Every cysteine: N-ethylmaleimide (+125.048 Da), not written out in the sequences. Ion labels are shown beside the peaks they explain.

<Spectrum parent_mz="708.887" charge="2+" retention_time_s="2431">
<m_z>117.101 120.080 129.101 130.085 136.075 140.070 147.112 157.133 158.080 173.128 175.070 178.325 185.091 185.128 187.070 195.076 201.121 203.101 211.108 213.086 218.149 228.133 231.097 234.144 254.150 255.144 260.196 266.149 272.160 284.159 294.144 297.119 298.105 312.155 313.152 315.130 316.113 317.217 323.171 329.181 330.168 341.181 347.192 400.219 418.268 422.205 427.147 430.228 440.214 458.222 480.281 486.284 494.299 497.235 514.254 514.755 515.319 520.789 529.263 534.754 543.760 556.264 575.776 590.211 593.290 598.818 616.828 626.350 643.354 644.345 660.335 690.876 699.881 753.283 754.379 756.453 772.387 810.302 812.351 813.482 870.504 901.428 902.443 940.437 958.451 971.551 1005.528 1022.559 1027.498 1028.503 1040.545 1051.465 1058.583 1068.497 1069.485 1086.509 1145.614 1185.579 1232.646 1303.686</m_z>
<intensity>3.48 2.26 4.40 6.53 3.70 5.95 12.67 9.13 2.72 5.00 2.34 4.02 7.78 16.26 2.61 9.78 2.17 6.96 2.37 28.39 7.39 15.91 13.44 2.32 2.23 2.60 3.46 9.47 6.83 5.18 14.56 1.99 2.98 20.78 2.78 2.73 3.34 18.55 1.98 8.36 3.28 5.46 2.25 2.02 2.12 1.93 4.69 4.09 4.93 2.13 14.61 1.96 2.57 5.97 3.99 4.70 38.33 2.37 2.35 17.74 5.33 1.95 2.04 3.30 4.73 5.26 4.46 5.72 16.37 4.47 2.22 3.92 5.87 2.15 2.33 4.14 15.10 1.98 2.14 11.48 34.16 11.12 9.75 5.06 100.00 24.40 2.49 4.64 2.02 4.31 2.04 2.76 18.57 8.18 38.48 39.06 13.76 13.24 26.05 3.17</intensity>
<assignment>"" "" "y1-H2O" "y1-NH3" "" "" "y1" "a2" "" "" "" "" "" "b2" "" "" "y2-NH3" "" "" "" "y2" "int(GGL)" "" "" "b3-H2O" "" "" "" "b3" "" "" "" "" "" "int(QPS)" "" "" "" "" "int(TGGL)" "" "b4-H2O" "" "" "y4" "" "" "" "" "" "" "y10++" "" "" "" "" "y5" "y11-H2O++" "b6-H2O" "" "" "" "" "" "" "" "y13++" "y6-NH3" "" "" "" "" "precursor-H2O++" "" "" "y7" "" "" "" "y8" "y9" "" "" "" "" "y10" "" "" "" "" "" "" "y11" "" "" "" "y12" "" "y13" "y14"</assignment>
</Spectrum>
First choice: LASSSTGGLQPSLAK
P(correct): 99%
Other possibilities: none
Formula: C60H105N17O22 | Calculated mass: 1415.7620 Da | Bond coverage: 12 of 14 | Neutral mass: 1415.759 Da | Residues whose order the peaks leave open: L9-Q10, S12-L13
Likely co-fragmented peptide: ETVQGEEYYGIK/2 at m/z 708.34, with b2 231.097, y2 260.196, y3 317.217, b3 330.168, b4 458.222, y4 480.281, y6 772.387, y7 901.428, y8 958.451, y9 1086.509, y10 1185.579

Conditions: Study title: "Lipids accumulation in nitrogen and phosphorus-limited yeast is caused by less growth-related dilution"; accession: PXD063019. Organisms in this study: Yarrowia lipolytica and Rhodotorula toruloides. Sample details: strain: IFO0880; material: cells; method: label-free data-dependent acquisition, Orbitrap Fusion Lumos. The proteins had been digested by trypsin. Peptides were fragmented with HCD.